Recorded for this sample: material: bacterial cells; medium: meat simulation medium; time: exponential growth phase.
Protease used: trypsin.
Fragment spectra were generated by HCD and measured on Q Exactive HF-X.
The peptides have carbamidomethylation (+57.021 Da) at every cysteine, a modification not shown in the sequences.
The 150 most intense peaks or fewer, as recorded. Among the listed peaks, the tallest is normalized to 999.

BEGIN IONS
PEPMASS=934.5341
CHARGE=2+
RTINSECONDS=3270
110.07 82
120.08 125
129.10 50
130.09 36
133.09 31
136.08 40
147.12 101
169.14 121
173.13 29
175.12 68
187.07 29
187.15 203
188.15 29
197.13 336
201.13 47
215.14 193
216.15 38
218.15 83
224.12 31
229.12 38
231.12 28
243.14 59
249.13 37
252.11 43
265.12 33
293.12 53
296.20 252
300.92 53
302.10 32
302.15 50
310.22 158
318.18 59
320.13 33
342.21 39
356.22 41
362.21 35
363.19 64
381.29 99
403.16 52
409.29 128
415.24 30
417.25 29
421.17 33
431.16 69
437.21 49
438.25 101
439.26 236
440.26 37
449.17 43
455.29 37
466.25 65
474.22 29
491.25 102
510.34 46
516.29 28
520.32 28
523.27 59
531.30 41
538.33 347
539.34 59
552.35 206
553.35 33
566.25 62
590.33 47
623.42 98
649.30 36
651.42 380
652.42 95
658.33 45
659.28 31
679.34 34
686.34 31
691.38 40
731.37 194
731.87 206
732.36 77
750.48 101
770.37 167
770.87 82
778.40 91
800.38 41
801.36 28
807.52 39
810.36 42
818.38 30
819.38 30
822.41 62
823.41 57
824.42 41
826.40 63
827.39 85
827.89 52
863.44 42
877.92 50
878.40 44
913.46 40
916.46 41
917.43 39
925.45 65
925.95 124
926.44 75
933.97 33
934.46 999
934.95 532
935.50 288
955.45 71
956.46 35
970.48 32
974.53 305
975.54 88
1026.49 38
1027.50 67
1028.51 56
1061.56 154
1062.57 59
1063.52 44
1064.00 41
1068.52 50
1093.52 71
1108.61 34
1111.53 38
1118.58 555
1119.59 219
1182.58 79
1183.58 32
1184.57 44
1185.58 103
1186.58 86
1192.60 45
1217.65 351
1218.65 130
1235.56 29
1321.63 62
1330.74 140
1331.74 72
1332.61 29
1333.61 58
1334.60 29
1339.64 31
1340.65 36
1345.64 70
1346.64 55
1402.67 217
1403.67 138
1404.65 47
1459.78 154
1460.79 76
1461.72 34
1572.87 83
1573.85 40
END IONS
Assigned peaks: 129.10: y(1)-H2O; 130.09: y(1)-NH3; 147.12: y(1); 169.14: a(2); 173.13: int TV-CO; 197.13: b(2); 201.13: int TV; 243.14: int IE; 296.20: b(3); 310.22: int PVI; 342.21: int VIE; 356.22: int IEI; 363.19: y(3); 381.29: a(4); 409.29: b(4); 439.26: int PVIE; 440.26: int PVIE iso1; 455.29: int VIEI; 474.22: y(4)-NH3; 491.25: y(4); 510.34: a(5); 520.32: b(5)-H2O; 538.33: b(5); 539.34: b(5) iso1; 552.35: int PVIEI; 553.35: int PVIEI iso1; 623.42: a(6); 651.42: b(6); 652.42: b(6) iso1; 691.38: y(6); 750.48: b(7); 778.40: y(7); 807.52: b(8); 974.53: y(9); 975.54: y(9) iso1; 1061.56: y(10); 1062.57: y(10) iso1; 1118.58: y(11); 1119.59: y(11) iso1; 1217.65: y(12); 1218.65: y(12) iso1; 1330.74: y(13); 1331.74: y(13) iso1; 1459.78: y(14); 1460.79: y(14) iso1; 1572.87: y(15)
Candidates:
1. VPVIEIVGSPVSTVQTDK: near certain, 99%
Modifications: none; Elemental formula: C83H142N20O28; Precursor error: +12.5 ppm; Intensity explained: 43%; Cleavages seen: 13 of 17; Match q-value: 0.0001; Observed mass: 1867.054 Da; Residues whose order the peaks leave open: V1-P2, P10-V11, T13-V14, T16-D17
Likely interfering peptide: LTNHGYNIEFIEMMR, 2+, precursor 934.46. Ions: 175.12: y(1); 215.14: b(2); 437.21: y(3); 466.25: b(4); 523.27: b(5); 566.25: y(4); 679.34: y(5); 686.34: b(6); 800.38: b(7); 955.45: y(7); 1182.58: y(9); 1345.64: y(10); 1402.67: y(11)